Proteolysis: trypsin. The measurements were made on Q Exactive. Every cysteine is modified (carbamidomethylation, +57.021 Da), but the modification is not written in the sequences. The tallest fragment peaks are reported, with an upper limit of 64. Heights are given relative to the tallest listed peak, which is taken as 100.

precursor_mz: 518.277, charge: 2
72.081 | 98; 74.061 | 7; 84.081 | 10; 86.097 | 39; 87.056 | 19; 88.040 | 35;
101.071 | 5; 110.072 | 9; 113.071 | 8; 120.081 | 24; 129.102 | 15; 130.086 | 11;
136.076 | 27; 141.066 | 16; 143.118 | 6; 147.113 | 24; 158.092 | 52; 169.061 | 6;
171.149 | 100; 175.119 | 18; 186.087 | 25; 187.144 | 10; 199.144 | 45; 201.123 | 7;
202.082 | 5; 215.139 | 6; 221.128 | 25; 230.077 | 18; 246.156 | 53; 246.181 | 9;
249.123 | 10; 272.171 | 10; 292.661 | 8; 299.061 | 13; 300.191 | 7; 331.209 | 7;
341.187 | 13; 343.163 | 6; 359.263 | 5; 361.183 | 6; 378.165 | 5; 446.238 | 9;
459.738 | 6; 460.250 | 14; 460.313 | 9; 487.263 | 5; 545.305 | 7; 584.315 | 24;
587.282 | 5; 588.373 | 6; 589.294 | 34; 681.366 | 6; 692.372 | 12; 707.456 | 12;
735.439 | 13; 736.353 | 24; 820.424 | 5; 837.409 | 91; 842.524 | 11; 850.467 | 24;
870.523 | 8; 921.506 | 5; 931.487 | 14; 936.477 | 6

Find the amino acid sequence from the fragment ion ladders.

Given a precursor m/z of 518.277 and a charge of 2+, the neutral mass equals 1034.539 Da.

In the y series, reading runs from the C-terminus and begins at water plus a proton (19.018):
y1 147.113: +128.095 = K
y2 246.181: +99.068 = V
y3 359.263: +113.082 = L/I
y4 460.313: +101.050 = T
y5 588.373: +128.060 = Q
y6 735.439: +147.066 = F
y7 850.467: +115.028 = D
y8 921.506: +71.039 = A
From the last y ion to the whole peptide (MH+): 114.04 = N

Result: NADFQTLVK, 1034.540 Da (calculated). The steps do not tell L from I, so the letters chosen there are not shown by the ladders.

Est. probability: 99%
Assignments:
147.113,y1
246.181,y2
359.263,y3
460.313,y4
588.373,y5
735.439,y6
850.467,y7
921.506,y8
186.087,b2
129.102,y1-H2O
130.086,y1-NH3
169.061,b2-NH3
87.056,a1
158.092,a2
72.081,imm V
74.061,imm T
84.081,imm K-NH3
86.097,imm L/I
88.040,imm D
101.071,imm Q
120.081,imm F